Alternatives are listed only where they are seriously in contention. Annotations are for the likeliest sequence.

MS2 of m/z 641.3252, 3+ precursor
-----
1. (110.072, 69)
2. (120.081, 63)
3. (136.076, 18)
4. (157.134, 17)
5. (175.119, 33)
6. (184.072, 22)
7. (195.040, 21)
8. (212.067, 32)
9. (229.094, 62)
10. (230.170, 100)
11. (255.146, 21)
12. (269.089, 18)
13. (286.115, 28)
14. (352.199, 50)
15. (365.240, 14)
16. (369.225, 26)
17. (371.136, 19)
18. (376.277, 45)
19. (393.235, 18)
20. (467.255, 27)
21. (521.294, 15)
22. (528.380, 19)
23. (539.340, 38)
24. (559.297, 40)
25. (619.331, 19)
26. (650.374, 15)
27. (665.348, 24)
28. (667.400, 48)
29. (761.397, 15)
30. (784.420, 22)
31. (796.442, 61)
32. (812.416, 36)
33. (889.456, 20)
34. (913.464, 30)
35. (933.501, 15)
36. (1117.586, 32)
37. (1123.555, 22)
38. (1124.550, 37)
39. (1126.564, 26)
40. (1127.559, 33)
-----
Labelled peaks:
y1	376.277
y2	539.340
y3	667.400
y4	796.442
y5	933.501
y5++	467.255
y7	1117.586
y7++	559.297
b2	229.094
b3	286.115
y3-NH3	650.374
b2-NH3	212.067
b3-NH3	269.089
imm. H	110.072
imm. F	120.081
imm. Y	136.076
whole tag	230.170
ID: NNGFAISTPSHEQYK(tmt)
Estimated probability: 0.99
Molecular formula: C82[13C]4H129N22[15N]O27; Calculated monoisotopic mass: 1920.9533 Da; Matched intensity: 56%; Backbone bonds with an ion: 8 of 14; From protein: 2-oxoisovalerate dehydrogenase subunit alpha (Bckdha, Q9VHB8); Protein positions: 259-273; Species: Drosophila melanogaster; Residues whose order the peaks leave open: F4-T8, P9-S10

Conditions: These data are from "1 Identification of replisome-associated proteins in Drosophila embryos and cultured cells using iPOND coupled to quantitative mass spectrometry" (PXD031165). Origin (species): Drosophila melanogaster. Experimental condition: extract: iPOND streptavidin pull-down of EdU-labelled nascent chromatin; multiplexed conditions: EdU pulse and thymidine chase replicates. Peptides were produced with trypsin as the protease. The peptide ions were fragmented by HCD.